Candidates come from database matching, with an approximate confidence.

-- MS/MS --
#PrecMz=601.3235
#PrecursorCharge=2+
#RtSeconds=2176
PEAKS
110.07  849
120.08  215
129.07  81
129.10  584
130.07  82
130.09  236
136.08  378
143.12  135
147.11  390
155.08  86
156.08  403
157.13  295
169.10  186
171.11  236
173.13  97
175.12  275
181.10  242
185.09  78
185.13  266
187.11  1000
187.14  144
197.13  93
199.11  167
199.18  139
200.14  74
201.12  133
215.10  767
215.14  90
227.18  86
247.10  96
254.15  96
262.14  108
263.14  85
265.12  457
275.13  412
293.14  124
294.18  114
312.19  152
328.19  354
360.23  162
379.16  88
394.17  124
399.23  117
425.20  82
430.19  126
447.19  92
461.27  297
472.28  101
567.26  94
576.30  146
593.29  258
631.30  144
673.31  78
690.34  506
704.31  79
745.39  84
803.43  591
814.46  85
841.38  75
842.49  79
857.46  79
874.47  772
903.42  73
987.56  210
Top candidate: DVIAINDTGGVK
Confidence: 99%
Chemical formula: C51H88N14O19 | Calculated mass: 1200.6350 Da | Precursor error: -2.1 ppm | Share of listed intensity explained: 43% | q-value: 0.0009 | Residues whose order the peaks leave open: D1-V2, G9-V11
Interpreted peaks: y1-H2O+ at 129.10, y1-NH3+ at 130.09, y1+ at 147.11, a2+ at 187.11, b2+ at 215.10, b3+ at 328.19, y4+ at 360.23, b4+ at 399.23, y5+ at 461.27, y6+ at 576.30, y7-NH3+ at 673.31, y7+ at 690.34, y8+ at 803.43, y9+ at 874.47, y10+ at 987.56

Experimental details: The proteins were cleaved with trypsin. These are HCD spectra.